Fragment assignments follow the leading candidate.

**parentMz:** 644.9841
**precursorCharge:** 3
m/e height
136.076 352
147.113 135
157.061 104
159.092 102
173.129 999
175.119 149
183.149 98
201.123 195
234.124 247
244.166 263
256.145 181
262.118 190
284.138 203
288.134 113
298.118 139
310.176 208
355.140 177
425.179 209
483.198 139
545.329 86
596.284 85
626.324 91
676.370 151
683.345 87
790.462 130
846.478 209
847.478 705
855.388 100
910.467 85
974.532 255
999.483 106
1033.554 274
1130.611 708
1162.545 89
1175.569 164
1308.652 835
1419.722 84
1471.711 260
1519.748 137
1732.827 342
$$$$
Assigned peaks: 136.076 is imm Y; 147.113 is y1; 173.129 is a2; 201.123 is b2; 310.176 is y2; 425.179 is int NFY; 683.345 is y5; 855.388 is y7; 1308.652 is y11; 1471.711 is y12; 1732.827 is y14
Peptide call: SINFYPLKDGDMLEYK
Reliability: highly likely, 90%
Modified residues: none
Formula: C89H133N19O27S
Monoisotopic mass: 1931.9339 Da
Precursor error: -1.8 ppm
Matched intensity: 41%
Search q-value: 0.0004
Measured neutral mass: 1931.930 Da
Residues the ladder does not order: S1-I2, N3-F4, P6-D9, G10-D11, M12-E14

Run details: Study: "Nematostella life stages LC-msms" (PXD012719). The biological source of the sample is Nematostella vectensis. The digestion used trypsin. These spectra were measured on Q Exactive. The software merged each recognised isotope cluster into one peak at charge 1.